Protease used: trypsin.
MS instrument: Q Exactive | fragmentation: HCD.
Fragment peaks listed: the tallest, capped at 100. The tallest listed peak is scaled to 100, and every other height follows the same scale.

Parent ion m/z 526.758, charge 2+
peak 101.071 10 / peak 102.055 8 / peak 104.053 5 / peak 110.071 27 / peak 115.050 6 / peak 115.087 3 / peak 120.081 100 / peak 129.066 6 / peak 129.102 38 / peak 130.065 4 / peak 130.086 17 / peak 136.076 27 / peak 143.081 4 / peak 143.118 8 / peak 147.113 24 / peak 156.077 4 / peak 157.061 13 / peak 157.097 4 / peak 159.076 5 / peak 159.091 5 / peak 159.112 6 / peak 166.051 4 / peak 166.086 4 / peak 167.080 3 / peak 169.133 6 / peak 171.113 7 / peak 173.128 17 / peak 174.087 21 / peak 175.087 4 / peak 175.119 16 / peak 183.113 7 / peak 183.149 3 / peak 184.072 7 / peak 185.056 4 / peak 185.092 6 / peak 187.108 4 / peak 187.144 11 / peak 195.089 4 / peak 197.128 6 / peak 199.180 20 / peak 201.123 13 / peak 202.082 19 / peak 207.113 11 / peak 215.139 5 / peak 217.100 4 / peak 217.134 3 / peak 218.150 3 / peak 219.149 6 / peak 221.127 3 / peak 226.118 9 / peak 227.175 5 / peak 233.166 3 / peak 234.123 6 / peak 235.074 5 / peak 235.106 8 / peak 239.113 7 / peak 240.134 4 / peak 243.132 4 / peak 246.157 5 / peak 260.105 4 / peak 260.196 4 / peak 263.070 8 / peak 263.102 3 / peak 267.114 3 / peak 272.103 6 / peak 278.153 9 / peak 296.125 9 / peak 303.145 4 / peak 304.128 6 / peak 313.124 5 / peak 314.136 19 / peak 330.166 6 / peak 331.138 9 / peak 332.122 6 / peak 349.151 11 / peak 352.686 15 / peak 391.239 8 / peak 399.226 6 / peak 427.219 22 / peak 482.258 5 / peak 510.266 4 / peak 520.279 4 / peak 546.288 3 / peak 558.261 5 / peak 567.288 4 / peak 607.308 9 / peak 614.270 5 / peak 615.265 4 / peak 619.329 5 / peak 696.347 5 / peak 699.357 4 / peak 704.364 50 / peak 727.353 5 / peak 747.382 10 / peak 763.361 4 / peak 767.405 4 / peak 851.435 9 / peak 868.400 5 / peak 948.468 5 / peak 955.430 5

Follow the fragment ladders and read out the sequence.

Precursor at m/z 526.758 and 2+, hence neutral mass 1051.501 Da.

y ladder (C-terminus first), start = water + proton (19.018):
y1 147.113: +128.095 = K
y2 278.153: +131.040 = M
y3 391.239: +113.086 = L/I
y4 520.279: +129.040 = E
y5 607.308: +87.029 = S
y6 704.364: +97.056 = P
y7 851.435: +147.071 = F
Last y ion to whole peptide (MH+): 201.07 = a gap that fits N + S (order open)

b ladder as read from the N-terminus, with a proton (1.007) as the base:
b2 202.082: +201.075 = a gap that fits N + S (order open)
b3 349.151: +147.069 = F

Together the steps give [201.075 Da]FPSELMK, with each open stretch written as its mass. Mass does not tell L from I, so L stands for either.

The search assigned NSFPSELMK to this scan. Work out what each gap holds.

201.075: NS, 201.075 by calculation
Whole peptide: calculated 1051.501 Da, measured 1051.501.

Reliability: 99%
Assigned peaks:
120.081,imm(F)
704.364,y6
129.102,y1-H2O
147.113,y1
427.219,internal PSEL
174.087,a2
202.082,b2
314.136,internal PSE
130.086,y1-NH3
352.686,y6++
349.151,b3
278.153,y2
331.138,b3-H2O
851.435,y7
296.125,internal PSE-H2O
607.308,y5
102.055,imm(E)
391.239,y3
184.072,b2-H2O
330.166,internal SEL
332.122,b3-NH3
558.261,internal PSELM
104.053,imm(M)
520.279,y4
185.056,b2-NH3